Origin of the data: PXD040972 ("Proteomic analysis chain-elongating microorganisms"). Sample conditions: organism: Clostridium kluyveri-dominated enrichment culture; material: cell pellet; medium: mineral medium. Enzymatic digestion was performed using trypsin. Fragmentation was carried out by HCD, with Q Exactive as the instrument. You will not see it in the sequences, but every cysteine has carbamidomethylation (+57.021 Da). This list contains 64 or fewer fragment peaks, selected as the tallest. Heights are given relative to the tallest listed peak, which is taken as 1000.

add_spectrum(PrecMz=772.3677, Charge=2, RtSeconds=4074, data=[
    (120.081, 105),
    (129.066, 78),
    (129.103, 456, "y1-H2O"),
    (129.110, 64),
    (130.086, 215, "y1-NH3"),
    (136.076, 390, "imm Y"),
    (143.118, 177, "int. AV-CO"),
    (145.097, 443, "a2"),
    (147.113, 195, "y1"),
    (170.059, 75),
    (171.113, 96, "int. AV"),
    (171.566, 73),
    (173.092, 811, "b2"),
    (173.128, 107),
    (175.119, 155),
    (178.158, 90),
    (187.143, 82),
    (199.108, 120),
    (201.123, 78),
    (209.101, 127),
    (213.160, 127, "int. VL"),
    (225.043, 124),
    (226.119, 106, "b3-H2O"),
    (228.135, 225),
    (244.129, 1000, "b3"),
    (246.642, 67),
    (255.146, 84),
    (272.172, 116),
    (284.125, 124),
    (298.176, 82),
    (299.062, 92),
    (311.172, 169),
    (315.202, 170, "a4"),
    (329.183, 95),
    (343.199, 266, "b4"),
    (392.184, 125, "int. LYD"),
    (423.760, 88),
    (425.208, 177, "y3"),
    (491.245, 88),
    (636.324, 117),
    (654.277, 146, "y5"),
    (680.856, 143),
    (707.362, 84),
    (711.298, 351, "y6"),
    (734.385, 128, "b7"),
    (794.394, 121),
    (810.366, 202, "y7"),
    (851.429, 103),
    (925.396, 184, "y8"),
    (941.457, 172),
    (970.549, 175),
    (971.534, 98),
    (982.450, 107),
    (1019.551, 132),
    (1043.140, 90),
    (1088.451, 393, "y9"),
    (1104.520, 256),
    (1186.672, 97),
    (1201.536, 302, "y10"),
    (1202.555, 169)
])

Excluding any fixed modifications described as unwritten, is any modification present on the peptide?
No modifications to list.

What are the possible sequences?
  TAAVLYDVGNDYDK [0.99]